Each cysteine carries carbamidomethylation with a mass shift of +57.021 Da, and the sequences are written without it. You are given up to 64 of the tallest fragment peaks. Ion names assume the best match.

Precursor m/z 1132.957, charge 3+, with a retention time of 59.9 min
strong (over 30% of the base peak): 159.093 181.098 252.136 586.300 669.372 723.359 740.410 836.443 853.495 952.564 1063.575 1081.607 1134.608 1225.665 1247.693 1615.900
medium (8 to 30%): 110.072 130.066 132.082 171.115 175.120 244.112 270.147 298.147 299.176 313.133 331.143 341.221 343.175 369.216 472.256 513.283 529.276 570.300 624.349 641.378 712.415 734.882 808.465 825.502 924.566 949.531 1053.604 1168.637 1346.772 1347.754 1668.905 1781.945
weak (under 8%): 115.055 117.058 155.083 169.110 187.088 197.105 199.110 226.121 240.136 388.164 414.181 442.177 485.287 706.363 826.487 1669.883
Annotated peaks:
y1	175.120
y4	472.256
y5	529.276
y6	586.300
y7	723.359
y8	836.443
y9	949.531
y10	1063.575
y11	1134.608
y12	1247.693
y12++	624.349
y13	1346.772
y16	1615.900
y16++	808.465
b3	343.175
b5	513.283
b6	570.300
b7	669.372
b8	740.410
b9	853.495
b10	952.564
b11	1081.607
b12	1168.637
b13	1225.665
b15++	734.882
b18	1781.945
b2-NH3	197.105
a5	485.287
a7	641.378
a8	712.415
a9	825.502
a10	924.566
internal GP	155.083
internal GL	171.115
internal PT-H2O	181.098
internal PT	199.110
internal GPA	226.121
internal GW	244.112
internal PTA-H2O	252.136
internal PTA	270.147
internal IAN	299.176
internal SGW-H2O	313.133
internal SGW	331.143
internal NLL	341.221
internal PTAV	369.216
internal SGWG	388.164
immonium H	110.072
immonium W	159.093
Proposed peptides:
1. RGEGLGVALVESGWGSLLPTAVIANLLHGGPAER 0.99
PTMs: none; Protein: Amyloid-beta A4 precursor protein-binding family A member 3 (APBA3, O96018); Location: 401-434; Protein's organism: Homo sapiens; Measured neutral mass: 3395.849 Da; Stretches of unproven order: R1-E3, G4-L5, W14-G15, S16-L18, P19-A21, P31-E33

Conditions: Source organism: Homo sapiens. The enzyme used for digestion was trypsin. Fragmented by HCD.